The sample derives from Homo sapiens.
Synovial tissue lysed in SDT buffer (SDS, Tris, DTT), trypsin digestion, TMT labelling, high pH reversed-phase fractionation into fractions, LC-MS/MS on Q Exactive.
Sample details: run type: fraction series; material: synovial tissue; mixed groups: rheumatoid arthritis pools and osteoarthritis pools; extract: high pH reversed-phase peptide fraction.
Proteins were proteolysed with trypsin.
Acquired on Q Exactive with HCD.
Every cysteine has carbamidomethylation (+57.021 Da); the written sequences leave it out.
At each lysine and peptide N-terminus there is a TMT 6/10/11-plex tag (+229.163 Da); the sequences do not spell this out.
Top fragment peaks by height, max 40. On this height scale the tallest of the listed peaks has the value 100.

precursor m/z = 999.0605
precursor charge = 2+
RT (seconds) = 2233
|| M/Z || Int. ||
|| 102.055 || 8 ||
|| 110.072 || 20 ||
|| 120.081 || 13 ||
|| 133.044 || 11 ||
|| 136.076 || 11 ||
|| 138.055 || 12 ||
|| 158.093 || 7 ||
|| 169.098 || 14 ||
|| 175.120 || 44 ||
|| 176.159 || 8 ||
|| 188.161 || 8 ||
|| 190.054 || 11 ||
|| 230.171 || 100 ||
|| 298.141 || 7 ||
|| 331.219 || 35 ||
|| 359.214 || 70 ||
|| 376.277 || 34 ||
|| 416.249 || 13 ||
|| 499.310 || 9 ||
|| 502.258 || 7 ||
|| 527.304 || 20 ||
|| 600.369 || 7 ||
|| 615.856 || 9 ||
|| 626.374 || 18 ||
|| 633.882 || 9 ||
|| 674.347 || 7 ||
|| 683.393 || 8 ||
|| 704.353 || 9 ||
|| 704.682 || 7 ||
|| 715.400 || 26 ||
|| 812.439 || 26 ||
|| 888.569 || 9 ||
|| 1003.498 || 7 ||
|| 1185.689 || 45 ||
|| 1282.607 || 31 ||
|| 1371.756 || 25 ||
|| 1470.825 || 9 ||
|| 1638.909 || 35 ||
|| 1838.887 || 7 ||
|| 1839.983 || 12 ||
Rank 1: EPAVGEPAEVTTTVLVR
Assignment confidence: very likely, 90%
Also possible: -
Mass error: +1.0 ppm
Explained intensity: 62%
Bond coverage: 6 of 16
Taxon: Homo sapiens
Ion assignments:
ion	m/z
y1	175.120
y11	1185.689
y13	1371.756
y14	1470.825
y16	1638.909
b1	359.214
b3	527.304
b4	626.374
b5	683.393
b6	812.439
y1-NH3	158.093
a1	331.219
a3	499.310
int(PA)	169.098
int(EPA)	298.141
imm. E	102.055
cleaved tag	230.171